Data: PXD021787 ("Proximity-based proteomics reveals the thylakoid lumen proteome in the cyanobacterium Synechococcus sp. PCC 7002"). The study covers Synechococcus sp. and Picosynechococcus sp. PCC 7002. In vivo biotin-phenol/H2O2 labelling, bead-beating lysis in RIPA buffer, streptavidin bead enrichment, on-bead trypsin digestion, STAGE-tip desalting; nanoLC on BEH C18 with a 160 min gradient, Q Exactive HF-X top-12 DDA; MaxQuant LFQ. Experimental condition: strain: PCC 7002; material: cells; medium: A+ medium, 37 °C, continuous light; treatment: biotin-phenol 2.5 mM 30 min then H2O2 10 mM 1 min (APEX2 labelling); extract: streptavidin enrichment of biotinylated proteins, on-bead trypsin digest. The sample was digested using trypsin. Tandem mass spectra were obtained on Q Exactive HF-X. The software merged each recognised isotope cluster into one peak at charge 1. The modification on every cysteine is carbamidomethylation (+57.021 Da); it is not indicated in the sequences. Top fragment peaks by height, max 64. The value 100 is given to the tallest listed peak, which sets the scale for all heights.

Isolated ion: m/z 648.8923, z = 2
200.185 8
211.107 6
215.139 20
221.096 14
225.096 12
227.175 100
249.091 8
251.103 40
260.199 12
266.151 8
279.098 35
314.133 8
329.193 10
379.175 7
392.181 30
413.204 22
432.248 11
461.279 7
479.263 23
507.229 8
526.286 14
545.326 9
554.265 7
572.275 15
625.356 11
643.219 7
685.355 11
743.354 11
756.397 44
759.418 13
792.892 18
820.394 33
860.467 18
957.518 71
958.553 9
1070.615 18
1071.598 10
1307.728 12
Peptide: ILLPTDVIVADK
Certainty: 99%
Modified residues: none
Share of listed intensity explained: 42%
Bond coverage: 6 of 11
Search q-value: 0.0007
Source protein: Phosphoglycerate kinase (pgk, B1XNQ1)
Order taken from the database: D6-V7, V9-K12
Ion assignments: 432.248 y4, 545.326 y5, 759.418 y7, 860.467 y8, 957.518 y9, 479.263 y9++, 227.175 b2, 314.133 int PTD, 413.204 int PTDV, 526.286 int PTDVI, 625.356 int PTDVIV